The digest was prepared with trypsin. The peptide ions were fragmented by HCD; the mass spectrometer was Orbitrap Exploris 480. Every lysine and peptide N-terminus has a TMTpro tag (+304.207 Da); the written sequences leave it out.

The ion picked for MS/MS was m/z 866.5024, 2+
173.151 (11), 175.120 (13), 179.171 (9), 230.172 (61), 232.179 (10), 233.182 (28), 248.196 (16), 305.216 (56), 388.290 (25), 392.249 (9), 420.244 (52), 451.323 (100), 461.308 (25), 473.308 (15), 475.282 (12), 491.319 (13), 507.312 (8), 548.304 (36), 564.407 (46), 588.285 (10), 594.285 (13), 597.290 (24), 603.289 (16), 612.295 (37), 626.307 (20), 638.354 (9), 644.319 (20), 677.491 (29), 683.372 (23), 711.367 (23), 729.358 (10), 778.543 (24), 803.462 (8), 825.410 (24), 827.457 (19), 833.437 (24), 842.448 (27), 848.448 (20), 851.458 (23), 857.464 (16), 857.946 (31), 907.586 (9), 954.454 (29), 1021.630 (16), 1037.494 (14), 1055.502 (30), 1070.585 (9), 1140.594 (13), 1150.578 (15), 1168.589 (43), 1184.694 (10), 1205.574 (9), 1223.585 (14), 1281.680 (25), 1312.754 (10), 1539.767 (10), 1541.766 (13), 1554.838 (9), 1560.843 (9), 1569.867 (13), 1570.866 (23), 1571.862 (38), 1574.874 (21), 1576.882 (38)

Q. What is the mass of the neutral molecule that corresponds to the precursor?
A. Neutral mass: 1730.990 Da; formula: (m/z − 1.00728) × 2.

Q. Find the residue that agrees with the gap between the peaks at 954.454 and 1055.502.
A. They sit 101.048 apart, and that matches threonine (T) (residue mass 101.048).

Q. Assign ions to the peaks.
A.
m/z 451.323: y1
m/z 564.407: y2
m/z 677.491: y3
m/z 778.543: y4
m/z 907.586: y5
m/z 1021.630: y6
m/z 1184.694: y7
m/z 1312.754: y8
m/z 420.244: b1
m/z 548.304: b2
m/z 711.367: b3
m/z 825.410: b4
m/z 954.454: b5
m/z 1055.502: b6
m/z 1168.589: b7
m/z 1281.680: b8
m/z 1037.494: b6-H2O
m/z 1150.578: b7-H2O
m/z 392.249: a1
m/z 683.372: a3
m/z 1140.594: a7
m/z 305.216: intact tag

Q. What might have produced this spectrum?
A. DQYNETLLK (confidence 99%)